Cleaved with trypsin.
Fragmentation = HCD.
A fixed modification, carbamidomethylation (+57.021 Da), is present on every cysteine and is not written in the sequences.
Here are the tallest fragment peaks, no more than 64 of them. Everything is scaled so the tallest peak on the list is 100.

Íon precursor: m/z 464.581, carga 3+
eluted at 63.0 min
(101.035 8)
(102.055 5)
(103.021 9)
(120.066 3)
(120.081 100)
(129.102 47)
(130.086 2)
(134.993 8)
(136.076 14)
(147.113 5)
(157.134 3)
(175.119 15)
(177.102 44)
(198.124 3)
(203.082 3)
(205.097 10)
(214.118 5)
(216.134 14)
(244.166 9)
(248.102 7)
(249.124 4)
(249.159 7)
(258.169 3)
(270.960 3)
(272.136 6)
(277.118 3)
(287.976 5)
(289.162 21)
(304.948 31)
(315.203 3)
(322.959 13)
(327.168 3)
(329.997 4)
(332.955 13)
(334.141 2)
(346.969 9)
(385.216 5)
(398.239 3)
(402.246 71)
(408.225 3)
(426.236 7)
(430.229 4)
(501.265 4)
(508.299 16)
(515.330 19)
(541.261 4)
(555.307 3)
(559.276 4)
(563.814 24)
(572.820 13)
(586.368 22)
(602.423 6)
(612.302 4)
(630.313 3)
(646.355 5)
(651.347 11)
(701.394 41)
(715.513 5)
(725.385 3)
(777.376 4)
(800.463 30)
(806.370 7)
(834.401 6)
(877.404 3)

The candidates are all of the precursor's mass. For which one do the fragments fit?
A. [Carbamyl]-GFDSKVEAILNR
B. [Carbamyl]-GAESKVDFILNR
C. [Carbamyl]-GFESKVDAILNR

The answer is C. Matches (b and y ions) = 12 for A, 8 for B and 15 for C.

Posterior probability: 0.99
Annotation: b1 at 101.035, imm E at 102.055, imm F at 120.081, y1 at 175.119, int(SK-18) at 198.124, int(SK) at 216.134, b2 at 248.102, int(FE-28) at 249.124, y4^2 at 258.169, y2-17 at 272.136, int(FE) at 277.118, y2 at 289.162, int(SKV) at 315.203, y3-17 at 385.216, y3 at 402.246, int(SKVD) at 430.229, y9^2 at 508.299, y4 at 515.330, y10-18^2 at 563.814, y10^2 at 572.820, y5 at 586.368, y11^2 at 646.355, y6 at 701.394, y7 at 800.463, b7 at 806.370, b8 at 877.404